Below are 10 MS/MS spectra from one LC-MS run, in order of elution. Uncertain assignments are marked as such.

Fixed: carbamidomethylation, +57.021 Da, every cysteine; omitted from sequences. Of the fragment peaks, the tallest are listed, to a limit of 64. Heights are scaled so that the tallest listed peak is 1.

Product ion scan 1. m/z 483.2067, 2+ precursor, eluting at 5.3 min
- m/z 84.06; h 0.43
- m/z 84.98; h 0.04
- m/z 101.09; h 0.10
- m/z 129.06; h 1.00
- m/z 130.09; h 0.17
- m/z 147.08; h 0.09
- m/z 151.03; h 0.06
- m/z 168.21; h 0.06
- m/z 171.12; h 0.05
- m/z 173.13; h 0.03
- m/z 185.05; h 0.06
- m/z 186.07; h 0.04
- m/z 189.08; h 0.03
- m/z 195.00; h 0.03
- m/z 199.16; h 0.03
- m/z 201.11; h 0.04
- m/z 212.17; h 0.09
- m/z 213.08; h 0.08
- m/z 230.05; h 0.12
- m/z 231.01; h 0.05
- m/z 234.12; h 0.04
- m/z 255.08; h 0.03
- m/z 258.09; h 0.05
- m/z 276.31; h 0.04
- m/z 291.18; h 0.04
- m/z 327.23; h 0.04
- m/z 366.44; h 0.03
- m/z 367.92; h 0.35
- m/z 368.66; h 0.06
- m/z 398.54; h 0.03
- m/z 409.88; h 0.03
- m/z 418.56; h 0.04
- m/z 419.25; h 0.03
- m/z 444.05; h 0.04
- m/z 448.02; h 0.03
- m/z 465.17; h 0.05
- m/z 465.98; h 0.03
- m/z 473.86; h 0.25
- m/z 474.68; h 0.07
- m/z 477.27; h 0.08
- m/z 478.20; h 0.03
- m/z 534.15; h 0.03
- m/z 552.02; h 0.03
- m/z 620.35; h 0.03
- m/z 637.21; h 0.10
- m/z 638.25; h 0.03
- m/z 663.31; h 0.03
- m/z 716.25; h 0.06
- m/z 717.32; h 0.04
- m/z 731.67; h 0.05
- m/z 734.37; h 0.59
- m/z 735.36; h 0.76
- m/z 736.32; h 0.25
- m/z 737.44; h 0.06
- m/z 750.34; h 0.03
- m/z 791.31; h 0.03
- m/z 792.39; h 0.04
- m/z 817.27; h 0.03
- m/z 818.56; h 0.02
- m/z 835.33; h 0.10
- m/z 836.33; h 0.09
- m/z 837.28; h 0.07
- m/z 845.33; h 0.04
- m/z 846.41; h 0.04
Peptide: QSSEEEEK (probable)
Assignments:
129.06: y(1)-H2O
473.86: precursor-H2O++
101.09: a(1)
147.08: y(1)
276.31: y(2)
199.16: b(2)-NH3
750.34: y(6)
534.15: y(4)
663.31: y(5)

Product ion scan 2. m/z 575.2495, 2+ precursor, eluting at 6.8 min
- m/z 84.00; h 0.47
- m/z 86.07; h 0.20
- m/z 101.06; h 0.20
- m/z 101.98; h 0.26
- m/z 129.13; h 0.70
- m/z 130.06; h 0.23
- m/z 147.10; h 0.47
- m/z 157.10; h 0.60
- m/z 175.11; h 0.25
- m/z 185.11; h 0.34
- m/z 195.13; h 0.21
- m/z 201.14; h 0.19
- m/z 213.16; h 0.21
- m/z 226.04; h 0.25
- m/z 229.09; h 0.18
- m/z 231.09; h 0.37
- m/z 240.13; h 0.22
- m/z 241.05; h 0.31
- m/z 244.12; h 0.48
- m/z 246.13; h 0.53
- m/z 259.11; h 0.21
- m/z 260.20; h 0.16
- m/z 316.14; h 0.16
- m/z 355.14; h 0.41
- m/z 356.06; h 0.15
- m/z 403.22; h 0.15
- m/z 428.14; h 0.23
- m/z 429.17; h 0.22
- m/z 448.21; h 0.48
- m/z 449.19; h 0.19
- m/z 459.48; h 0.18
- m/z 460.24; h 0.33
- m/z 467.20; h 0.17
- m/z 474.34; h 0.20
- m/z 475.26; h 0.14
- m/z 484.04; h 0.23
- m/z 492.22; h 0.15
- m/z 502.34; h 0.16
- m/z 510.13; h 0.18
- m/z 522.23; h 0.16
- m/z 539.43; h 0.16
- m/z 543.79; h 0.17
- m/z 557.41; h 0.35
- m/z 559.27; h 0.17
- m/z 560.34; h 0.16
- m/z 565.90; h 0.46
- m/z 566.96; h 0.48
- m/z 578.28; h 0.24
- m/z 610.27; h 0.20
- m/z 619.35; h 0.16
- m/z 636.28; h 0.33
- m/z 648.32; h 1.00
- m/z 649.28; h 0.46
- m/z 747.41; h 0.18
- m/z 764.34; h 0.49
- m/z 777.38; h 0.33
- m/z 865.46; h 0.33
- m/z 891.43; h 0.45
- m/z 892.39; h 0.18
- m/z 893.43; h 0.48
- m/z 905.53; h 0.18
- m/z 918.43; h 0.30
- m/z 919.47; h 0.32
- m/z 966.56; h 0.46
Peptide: EENEAESDVK (secure)
Assignments:
648.32: y(6)
129.13: y(1)-H2O
246.13: y(2)
448.21: y(4)
147.10: y(1)
565.90: precursor-H2O++
649.28: y(6) isotope
891.43: y(8)
355.14: b(3)-H2O
231.09: a(2)
777.38: y(7)
241.05: b(2)-H2O
101.98: a(1)
259.11: b(2)
449.19: y(4) isotope
892.39: y(8) isotope
559.27: y(5)-H2O

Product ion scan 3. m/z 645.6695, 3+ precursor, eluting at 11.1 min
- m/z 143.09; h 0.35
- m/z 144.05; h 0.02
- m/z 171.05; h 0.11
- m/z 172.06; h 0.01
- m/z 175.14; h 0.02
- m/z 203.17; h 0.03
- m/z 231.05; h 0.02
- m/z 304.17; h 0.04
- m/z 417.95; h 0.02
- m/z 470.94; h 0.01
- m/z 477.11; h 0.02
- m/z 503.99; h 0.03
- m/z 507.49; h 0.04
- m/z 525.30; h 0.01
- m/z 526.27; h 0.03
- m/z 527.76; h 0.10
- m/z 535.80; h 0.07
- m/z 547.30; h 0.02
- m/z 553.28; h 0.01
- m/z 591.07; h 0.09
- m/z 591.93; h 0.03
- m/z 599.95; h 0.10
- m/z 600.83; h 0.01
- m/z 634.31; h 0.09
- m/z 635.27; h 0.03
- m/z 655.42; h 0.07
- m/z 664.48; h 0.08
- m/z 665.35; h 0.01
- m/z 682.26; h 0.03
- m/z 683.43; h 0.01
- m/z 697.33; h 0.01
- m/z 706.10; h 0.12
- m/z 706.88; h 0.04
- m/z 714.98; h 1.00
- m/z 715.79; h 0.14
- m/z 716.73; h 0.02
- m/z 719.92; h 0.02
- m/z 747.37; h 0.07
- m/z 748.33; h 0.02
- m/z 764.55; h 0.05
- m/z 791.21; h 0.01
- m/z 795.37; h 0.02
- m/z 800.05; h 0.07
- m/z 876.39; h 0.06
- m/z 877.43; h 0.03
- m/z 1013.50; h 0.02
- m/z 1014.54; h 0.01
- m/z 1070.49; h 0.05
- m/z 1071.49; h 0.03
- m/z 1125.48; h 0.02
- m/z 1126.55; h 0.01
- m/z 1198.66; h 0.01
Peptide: ELPLGPADAM[+15.9949]ELADHLVK (uncertain)
Assignments:
527.76: y(9)-NH3++ or y(9)-H2O++
664.48: y(6)-H2O or y(12)++
682.26: y(6)
795.37: y(7)
683.43: y(6) isotope

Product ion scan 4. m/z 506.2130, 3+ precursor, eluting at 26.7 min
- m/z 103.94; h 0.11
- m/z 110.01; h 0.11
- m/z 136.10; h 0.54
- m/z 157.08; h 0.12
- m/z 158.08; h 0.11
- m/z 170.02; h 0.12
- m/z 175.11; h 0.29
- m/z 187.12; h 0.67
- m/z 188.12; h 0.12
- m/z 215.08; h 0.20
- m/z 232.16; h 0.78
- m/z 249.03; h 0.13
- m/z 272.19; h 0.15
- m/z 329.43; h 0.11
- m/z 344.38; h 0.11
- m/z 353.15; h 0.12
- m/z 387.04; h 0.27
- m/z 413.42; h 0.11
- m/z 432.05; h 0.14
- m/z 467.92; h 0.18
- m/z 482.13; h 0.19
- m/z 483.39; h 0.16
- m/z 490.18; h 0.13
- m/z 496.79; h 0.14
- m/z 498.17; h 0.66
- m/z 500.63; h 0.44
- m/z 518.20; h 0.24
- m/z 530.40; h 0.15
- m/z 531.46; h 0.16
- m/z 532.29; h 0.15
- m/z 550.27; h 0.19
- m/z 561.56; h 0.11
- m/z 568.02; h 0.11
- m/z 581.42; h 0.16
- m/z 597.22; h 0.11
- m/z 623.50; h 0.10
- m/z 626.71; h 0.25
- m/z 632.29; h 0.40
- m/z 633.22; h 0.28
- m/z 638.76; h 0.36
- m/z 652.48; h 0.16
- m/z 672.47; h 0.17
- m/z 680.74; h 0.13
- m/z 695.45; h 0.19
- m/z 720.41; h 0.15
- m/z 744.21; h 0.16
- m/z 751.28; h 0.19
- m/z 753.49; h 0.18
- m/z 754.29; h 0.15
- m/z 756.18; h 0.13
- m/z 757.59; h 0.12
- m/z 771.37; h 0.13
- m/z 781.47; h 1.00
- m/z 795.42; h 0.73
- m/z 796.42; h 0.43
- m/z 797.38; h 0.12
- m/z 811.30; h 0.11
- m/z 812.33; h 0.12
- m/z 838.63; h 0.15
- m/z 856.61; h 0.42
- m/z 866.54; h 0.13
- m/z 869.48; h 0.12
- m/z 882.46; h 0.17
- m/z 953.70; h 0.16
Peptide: DRDDRDFDFCR (probable)
Assignments:
175.11: y(1)
387.04: b(3) or b(6)++
518.20: b(8)++
482.13: y(3)
744.21: y(5)
272.19: b(2)
157.08: y(1)-H2O
597.22: y(4)
623.50: y(9)++

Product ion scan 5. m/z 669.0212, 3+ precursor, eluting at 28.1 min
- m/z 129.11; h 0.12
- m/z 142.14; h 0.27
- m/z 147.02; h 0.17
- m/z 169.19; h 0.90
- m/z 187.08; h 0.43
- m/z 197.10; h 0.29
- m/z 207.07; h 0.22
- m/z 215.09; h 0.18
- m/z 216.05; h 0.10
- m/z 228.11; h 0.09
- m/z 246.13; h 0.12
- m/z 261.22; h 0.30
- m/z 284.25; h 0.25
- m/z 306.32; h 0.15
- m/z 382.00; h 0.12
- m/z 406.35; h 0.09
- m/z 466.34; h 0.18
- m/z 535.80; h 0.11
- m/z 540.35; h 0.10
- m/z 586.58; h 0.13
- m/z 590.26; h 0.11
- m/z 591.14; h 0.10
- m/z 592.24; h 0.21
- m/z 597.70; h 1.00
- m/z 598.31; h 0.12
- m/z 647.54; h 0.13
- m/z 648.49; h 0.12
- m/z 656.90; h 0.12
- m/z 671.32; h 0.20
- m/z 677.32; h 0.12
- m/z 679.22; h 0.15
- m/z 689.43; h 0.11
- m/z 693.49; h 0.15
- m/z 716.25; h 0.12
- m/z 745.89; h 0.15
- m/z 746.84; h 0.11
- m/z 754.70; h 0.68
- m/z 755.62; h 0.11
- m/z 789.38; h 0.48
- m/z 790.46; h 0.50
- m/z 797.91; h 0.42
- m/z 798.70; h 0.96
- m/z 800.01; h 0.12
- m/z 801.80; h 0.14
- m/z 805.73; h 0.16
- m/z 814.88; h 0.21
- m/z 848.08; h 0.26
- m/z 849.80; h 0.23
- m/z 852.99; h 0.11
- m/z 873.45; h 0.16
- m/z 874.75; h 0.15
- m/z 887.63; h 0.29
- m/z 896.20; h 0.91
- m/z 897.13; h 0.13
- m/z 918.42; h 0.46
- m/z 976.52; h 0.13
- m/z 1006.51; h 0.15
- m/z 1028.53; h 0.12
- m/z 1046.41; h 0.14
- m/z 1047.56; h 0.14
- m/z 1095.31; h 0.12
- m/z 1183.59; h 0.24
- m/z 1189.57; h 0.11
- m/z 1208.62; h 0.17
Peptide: LTPVSPVQHQGATVNNTNK (secure)
Assignments:
597.70: y(17)+++
896.20: y(17)++
754.70: y(14)++
790.46: y(7)
918.42: y(9)
187.08: a(2)
797.91: y(15)++
261.22: y(2)
197.10: b(2)-H2O
284.25: a(3)
1183.59: y(11)
592.24: y(11)++
671.32: y(6)-H2O
215.09: b(2)
147.02: y(1)
873.45: b(17)++
1046.41: y(10)
129.11: y(1)-H2O
590.26: y(5)
689.43: y(6)

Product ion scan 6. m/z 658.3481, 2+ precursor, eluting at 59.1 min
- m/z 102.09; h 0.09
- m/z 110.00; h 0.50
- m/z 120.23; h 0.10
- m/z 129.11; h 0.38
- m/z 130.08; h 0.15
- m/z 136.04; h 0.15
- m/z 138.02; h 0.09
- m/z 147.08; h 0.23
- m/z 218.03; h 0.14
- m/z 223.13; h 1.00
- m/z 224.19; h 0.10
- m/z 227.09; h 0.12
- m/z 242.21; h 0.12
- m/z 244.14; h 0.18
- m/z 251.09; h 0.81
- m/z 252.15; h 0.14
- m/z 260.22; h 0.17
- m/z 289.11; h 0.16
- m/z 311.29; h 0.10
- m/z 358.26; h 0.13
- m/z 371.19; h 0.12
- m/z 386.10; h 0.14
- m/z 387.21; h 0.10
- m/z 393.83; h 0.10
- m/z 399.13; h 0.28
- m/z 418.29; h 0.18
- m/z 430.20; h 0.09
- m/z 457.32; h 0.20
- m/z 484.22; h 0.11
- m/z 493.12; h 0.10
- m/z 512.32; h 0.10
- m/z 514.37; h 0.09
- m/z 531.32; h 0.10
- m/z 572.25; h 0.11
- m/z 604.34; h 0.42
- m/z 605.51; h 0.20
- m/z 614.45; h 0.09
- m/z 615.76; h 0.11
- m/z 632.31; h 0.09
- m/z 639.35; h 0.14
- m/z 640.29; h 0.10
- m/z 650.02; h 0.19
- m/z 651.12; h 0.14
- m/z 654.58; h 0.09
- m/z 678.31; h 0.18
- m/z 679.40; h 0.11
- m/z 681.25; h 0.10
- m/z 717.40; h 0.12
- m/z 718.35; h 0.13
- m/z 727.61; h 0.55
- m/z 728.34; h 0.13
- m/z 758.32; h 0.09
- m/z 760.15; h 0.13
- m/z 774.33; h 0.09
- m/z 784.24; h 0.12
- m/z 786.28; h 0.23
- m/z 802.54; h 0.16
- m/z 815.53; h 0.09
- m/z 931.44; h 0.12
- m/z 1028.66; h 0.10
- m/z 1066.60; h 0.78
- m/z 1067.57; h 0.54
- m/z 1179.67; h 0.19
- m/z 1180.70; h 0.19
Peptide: QDNRTLYHLR (probable)
Assignments:
110.00: immonium H
244.14: b(2)
802.54: y(6)
136.04: immonium Y
358.26: b(3)
728.34: b(6)
227.09: b(2)-NH3
1028.66: b(8)
514.37: b(4)

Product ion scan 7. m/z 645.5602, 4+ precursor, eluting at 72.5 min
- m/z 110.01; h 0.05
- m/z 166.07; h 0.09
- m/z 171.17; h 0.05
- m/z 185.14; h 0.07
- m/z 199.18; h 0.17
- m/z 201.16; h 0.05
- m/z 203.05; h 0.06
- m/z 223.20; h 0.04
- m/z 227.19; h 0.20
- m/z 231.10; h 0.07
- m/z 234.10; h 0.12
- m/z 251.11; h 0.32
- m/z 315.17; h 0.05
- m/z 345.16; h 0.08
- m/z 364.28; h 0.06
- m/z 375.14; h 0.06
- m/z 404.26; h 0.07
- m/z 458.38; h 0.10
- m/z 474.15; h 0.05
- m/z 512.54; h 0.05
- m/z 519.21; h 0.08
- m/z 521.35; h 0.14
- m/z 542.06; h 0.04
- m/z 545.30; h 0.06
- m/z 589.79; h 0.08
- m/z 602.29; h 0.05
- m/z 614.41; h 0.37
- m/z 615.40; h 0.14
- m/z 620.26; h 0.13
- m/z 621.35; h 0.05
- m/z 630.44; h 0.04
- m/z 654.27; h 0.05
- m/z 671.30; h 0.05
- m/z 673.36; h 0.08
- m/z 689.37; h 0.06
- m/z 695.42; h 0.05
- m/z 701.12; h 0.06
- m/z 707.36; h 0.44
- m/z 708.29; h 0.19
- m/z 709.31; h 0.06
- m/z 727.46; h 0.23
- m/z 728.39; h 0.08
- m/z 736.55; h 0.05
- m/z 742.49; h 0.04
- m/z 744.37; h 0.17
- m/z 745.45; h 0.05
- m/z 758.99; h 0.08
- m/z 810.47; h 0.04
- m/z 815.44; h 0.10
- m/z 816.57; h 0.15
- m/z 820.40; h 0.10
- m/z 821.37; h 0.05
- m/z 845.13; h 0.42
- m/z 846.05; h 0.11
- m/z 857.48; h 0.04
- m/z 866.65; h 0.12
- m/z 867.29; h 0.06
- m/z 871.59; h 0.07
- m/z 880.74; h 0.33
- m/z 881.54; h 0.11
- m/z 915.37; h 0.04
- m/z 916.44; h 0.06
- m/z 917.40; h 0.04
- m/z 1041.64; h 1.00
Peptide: GCALADHLLHTQAQDGAISTDAEGK (probable)
Assignments:
707.36: y(7)
845.13: b(16)++
880.74: b(17)++
708.29: y(7) isotope
816.57: b(15)++
620.26: y(6)
820.40: y(8)
519.21: y(5)
404.26: y(4)
689.37: y(7)-H2O
602.29: y(6)-H2O
821.37: y(8) isotope
315.17: y(3)-H2O
110.01: immonium H
621.35: y(6) isotope

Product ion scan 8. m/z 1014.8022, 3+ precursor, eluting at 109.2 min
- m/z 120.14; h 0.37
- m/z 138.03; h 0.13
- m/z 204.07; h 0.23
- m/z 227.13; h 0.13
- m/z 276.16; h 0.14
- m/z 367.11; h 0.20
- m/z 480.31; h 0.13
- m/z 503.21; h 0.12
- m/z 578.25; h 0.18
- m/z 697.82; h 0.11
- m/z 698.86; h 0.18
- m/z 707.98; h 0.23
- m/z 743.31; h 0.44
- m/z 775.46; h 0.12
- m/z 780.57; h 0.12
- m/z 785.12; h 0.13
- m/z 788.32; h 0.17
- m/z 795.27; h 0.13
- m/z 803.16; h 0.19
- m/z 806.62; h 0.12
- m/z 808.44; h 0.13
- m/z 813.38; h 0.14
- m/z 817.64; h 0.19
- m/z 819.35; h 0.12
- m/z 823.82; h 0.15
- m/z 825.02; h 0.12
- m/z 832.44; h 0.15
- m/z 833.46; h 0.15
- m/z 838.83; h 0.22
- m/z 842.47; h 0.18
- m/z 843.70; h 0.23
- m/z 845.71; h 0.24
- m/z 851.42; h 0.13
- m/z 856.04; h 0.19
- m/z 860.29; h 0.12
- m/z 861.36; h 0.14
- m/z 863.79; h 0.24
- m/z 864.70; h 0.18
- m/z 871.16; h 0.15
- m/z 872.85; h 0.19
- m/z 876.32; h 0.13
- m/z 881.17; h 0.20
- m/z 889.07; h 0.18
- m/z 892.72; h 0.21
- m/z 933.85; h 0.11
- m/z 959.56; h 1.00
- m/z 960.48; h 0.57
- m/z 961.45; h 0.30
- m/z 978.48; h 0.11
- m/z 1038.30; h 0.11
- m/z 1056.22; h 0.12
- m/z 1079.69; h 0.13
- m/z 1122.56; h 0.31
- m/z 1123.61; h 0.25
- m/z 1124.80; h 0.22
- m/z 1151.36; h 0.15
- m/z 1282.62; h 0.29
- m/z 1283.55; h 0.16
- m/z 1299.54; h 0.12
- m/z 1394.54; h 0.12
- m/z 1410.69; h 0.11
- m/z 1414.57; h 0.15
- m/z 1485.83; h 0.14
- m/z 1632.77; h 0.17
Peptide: RPIPNPTCTFDDAFQCYPEVMENIK (probable)
Assignments:
959.56: y(8)
960.48: y(8) isotope
743.31: b(13)++
120.14: immonium F
1122.56: y(9)
1282.62: y(10)
1123.61: y(9) isotope
707.98: b(12)++
367.11: b(3) or y(6)++
881.17: b(15)++
578.25: b(5)
698.86: b(12)-H2O++
1632.77: b(14)
1283.55: y(10) isotope
1414.57: b(12)
1485.83: b(13)
480.31: y(8)++
503.21: y(4)
1299.54: b(11)
1410.69: y(11)

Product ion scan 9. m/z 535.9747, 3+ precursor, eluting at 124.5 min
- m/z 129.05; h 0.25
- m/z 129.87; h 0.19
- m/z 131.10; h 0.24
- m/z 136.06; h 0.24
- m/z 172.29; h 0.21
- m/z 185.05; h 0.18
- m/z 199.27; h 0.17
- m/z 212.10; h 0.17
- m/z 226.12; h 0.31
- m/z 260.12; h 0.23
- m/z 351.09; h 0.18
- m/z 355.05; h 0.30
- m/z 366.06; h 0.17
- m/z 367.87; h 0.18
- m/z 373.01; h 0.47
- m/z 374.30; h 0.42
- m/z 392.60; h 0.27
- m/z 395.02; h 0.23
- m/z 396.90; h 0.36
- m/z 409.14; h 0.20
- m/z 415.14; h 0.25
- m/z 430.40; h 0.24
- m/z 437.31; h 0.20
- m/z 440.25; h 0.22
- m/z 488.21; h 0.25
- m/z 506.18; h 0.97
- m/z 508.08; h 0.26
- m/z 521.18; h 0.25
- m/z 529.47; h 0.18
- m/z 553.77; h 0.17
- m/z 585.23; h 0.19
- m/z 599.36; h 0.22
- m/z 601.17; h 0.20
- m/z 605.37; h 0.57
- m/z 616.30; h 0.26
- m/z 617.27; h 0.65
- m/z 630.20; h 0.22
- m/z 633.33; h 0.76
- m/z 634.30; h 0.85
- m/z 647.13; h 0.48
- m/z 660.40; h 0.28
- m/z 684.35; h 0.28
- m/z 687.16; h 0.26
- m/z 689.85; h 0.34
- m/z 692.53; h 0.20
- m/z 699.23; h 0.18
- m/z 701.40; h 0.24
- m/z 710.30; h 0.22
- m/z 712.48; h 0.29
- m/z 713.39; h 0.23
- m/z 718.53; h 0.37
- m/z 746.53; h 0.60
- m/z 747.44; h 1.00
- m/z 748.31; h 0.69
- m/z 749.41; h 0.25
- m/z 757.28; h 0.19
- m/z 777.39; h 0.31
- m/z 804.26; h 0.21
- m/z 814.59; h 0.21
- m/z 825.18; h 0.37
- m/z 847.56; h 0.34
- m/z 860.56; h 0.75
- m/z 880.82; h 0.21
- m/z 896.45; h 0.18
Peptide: FPQFILLLQDMLK (secure)
Assignments:
747.44: y(6)
506.18: y(4)
634.30: y(5)
633.33: b(5)
860.56: y(7)
617.27: y(10)++
746.53: b(6)
616.30: b(5)-NH3 or y(5)-H2O
129.05: y(1)-H2O
488.21: y(4)-H2O
430.40: b(7)++
260.12: y(2)

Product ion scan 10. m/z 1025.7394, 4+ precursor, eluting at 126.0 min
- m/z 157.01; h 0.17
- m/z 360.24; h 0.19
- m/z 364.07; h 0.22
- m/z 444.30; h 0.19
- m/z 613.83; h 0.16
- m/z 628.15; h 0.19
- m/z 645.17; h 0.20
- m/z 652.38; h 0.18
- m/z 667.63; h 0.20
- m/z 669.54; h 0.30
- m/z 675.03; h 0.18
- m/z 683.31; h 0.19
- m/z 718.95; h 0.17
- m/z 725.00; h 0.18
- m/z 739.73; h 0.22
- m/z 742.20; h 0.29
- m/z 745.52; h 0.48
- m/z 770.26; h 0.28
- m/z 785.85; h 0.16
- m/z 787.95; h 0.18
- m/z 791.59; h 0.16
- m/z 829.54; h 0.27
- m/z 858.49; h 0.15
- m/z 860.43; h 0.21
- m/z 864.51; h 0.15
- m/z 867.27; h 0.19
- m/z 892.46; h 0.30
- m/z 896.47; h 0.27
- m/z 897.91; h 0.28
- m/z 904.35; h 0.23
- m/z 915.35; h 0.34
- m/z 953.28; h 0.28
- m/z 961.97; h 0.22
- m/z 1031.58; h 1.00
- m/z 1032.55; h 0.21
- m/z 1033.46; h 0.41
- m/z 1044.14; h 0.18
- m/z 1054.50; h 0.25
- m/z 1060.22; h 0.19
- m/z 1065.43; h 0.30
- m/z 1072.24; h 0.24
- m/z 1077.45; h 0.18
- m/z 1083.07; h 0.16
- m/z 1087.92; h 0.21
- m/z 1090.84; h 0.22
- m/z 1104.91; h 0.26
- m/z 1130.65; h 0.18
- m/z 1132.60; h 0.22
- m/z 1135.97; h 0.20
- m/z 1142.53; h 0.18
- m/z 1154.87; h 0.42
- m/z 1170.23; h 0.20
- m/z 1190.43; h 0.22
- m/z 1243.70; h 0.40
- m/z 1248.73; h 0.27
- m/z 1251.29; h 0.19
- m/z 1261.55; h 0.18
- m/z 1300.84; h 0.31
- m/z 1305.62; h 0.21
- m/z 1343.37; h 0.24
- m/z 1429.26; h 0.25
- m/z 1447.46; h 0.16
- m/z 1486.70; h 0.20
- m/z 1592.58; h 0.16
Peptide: GGEQEEERFDGMLLAMAQQHEGGVQELVNTFFSFLR (probable)
Assignments:
1031.58: y(8)
1243.70: y(10)
915.35: b(8)
1300.84: b(24)++
669.54: y(5)
953.28: b(26)+++
1054.50: y(18)++
1429.26: b(26)++
1032.55: y(8) isotope
683.31: b(12)++
1251.29: b(23)++
652.38: y(5)-NH3
1130.65: y(9)
1592.58: b(29)++

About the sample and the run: Sampled organism(s): Homo sapiens. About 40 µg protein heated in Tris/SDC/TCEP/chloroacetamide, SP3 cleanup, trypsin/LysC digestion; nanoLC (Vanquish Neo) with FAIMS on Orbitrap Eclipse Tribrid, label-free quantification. Digestion of the proteins employed trypsin. The spectra come from Orbitrap Eclipse, and fragmentation was by HCD. Low-resolution MS/MS; allow 0.5 m/z on fragment masses.